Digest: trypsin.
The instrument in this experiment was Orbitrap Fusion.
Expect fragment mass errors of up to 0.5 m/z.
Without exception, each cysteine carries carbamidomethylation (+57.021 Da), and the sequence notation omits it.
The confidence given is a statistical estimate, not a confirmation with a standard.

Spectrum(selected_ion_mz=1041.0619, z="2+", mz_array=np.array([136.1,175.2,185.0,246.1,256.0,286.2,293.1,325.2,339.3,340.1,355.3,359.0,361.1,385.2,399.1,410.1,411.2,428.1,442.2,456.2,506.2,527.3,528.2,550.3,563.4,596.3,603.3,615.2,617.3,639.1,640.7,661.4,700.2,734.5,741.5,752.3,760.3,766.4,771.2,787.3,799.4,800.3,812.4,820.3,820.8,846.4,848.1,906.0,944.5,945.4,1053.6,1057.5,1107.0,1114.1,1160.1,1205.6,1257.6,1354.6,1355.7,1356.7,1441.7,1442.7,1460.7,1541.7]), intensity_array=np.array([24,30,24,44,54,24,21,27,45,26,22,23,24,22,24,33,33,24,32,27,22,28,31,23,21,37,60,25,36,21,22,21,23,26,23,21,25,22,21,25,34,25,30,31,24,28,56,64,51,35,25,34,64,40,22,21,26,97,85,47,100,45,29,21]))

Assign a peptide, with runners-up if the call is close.
ALAITAVSPSLLPEDLEDAR, 99%

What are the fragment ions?
175.2 -> y1; 246.1 -> y2; 361.1 -> y3; 603.3 -> y5; 944.5 -> y8; 1057.5 -> y9; 1257.6 -> y11; 1354.6 -> y12; 1441.7 -> y13; 185.0 -> b2; 256.0 -> b3; 700.2 -> y6-18; 1460.7 -> b15-18; 442.2 -> a5; 945.4 -> y8 13C; 1355.7 -> y12 13C; 1442.7 -> y13 13C

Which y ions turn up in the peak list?
y1, y2, y3, y5, y8, y9, y11, y12 and y13.

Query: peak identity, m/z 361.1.
Peak m/z 361.1 -> y3: the last 3 residues (DAR), charge 1+.

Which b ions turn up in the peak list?
b2 and b3.

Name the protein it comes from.
NAD/GMP synthase domain-containing protein (Tery_4689, Q10VS1), residues 44 to 63.